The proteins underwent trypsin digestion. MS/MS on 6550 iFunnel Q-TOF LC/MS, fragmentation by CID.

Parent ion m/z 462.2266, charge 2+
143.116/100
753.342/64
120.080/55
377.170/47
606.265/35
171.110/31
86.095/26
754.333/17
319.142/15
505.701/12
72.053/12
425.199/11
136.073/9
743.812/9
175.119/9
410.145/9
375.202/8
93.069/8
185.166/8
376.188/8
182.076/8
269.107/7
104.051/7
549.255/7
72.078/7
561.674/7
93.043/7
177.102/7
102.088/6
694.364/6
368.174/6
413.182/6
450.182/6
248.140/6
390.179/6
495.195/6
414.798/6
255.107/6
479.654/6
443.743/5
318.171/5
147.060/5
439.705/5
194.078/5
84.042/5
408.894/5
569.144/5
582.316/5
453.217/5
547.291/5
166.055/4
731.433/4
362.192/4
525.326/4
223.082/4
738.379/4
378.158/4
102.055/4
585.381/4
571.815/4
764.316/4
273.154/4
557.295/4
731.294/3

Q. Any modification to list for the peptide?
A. No, none.

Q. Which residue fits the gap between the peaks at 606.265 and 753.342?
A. A difference of 147.077 is observed; it matches phenylalanine (F), residue mass 147.068.

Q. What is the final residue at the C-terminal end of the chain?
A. Tyrosine (Y)

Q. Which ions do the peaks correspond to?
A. 72.08 (imm V); 86.10 (imm L/I); 104.05 (imm M); 120.08 (imm F); 136.07 (imm Y); 143.12 (a2); 171.11 (b2); 269.11 (int MH); 319.14 (y2); 368.17 (int VMH); 375.20 (b4); 377.17 (y6^2); 425.20 (int GVMH); 450.18 (y3); 453.22 (precursor-H2O^2); 549.26 (y4); 606.27 (y5); 753.34 (y6)

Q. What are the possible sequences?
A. GLFGVMHY (good, 95%)

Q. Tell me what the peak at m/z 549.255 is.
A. m/z 549.255 is y4: the last 4 residues (VMHY), charge 1+.

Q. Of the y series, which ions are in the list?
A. y2, y3, y4, y5 and y6.

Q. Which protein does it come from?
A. phosphoenolpyruvate carboxykinase (ATP) (L484_025529, W9RZL3, Morus notabilis), residues 331 to 338.